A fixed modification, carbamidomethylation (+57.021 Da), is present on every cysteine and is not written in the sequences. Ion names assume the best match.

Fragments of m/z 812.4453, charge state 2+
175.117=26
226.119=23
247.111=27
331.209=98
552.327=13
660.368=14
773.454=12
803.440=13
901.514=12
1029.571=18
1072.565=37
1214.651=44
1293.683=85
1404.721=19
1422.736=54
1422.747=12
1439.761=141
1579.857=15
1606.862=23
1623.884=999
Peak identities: 175.117 y1 | 331.209 y3 | 552.327 b5 | 803.440 parent-H2O++ | 1072.565 y10 | 1293.683 b12 | 1422.736 y13-NH3 | 1439.761 y13 | 1623.884 parent
Assignment: ALPNRPVEISTDGVR
Chance of being right: 90%
Close rivals: none
Modifications: none
Chemical formula: C69H118N22O23
Precursor error: +1.2 ppm
Matched intensity: 87%
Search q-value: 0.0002
From protein: Beta sliding clamp (dnaN, A0ABY3Z4D5)
Location: 80-94
Protein's organism: Streptomyces rimosus
Observed mass: 1622.876 Da

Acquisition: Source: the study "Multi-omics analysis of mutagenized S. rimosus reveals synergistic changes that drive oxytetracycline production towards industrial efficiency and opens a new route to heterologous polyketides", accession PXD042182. The sample material stems from Streptomyces rimosus subsp. rimosus. Sample conditions: material: cells. The proteins underwent trypsin digestion. Acquired on Q Exactive HF. Processing: isotope clusters collapsed and converted to charge 1; other peaks left as measured.